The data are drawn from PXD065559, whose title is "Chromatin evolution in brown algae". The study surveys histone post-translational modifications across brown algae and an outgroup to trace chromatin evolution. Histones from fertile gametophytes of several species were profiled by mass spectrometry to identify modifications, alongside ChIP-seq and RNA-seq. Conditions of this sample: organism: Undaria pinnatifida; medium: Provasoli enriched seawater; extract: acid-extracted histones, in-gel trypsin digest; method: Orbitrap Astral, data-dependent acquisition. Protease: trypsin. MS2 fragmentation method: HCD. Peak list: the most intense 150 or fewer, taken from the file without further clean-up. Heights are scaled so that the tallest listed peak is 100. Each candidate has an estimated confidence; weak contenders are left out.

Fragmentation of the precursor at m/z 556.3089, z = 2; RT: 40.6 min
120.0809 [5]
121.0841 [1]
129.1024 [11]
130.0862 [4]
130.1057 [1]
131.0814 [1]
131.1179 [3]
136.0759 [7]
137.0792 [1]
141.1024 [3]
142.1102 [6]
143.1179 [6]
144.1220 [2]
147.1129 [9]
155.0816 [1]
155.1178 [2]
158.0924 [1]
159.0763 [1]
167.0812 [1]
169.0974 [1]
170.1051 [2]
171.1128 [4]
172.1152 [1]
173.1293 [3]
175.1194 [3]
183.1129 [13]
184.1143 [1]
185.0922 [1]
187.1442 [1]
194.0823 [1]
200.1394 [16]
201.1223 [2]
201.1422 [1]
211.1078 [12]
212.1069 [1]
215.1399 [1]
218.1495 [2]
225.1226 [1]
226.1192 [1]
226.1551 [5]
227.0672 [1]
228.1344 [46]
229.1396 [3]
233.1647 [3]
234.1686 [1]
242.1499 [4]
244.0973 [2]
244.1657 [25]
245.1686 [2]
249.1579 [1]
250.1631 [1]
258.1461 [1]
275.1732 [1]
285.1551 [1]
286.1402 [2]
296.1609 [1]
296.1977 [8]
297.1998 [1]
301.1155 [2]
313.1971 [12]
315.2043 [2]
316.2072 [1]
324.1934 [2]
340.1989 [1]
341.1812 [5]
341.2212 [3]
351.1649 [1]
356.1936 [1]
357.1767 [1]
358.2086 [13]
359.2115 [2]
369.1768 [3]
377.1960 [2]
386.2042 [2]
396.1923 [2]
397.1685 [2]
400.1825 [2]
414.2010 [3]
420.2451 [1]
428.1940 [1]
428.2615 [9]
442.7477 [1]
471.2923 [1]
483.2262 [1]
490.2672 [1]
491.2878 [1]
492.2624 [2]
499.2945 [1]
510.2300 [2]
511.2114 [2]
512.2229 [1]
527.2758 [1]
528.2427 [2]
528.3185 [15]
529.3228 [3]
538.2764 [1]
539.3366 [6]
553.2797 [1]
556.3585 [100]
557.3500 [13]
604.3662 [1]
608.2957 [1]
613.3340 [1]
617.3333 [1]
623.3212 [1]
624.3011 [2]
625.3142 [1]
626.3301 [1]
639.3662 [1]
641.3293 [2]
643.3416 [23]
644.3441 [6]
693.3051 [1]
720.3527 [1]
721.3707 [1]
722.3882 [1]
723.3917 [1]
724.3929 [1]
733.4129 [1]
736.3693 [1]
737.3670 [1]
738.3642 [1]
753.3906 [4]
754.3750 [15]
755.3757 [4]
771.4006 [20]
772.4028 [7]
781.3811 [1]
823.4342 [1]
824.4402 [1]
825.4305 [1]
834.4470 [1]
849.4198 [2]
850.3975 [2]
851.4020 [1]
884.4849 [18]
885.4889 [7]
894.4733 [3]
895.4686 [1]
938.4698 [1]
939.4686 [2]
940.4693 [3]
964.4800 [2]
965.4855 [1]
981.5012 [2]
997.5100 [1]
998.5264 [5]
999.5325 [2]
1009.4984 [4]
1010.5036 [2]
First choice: LNIQDGINPK (confidence 0.99)
Calculated monoisotopic mass: 1110.6033 Da
Precursor mass error: -0.1 ppm
Backbone bonds with an ion: 9 of 9
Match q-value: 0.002
Observed mass: 1110.603 Da
Residues the ladder does not order: none
What each peak is: y1-18 at 129.1024, y1-17 at 130.0862, y1-18+i at 130.1057, internal GI-28 at 143.1179, internal GI-28+i at 144.1220, y1 at 147.1129, internal GI at 171.1128, internal GI+i at 172.1152, a2 at 200.1394, a2+i at 201.1422, b2-17 at 211.1078, y2-18 at 226.1551, b2 at 228.1344, b2+i at 229.1396, internal IQ at 242.1499, y2 at 244.1657, y2+i at 245.1686, internal GIN at 285.1551, internal DGI at 286.1402, internal QDG at 301.1155, b3-17 at 324.1934, y3-18 at 340.1989, y3-17 at 341.1812, b3 at 341.2212, internal NIQ at 356.1936, internal IQD at 357.1767, y3 at 358.2086, y3+i at 359.2115, y7-18(2+) at 377.1960, y7(2+) at 386.2042, internal DGIN at 400.1825, internal IQDG at 414.2010, y8(2+) at 442.7477, y4 at 471.2923, y5 at 528.3185, y5+i at 529.3228, a6 at 613.3340, b6-18 at 623.3212, b6-17 at 624.3011, b6 at 641.3293, y6 at 643.3416, y6+i at 644.3441, y7-18 at 753.3906, y7-17 at 754.3750, y7-17+i at 755.3757, y7 at 771.4006, y7+i at 772.4028, y8 at 884.4849, y8+i at 885.4889, y9-17 at 981.5012, y9 at 998.5264, y9+i at 999.5325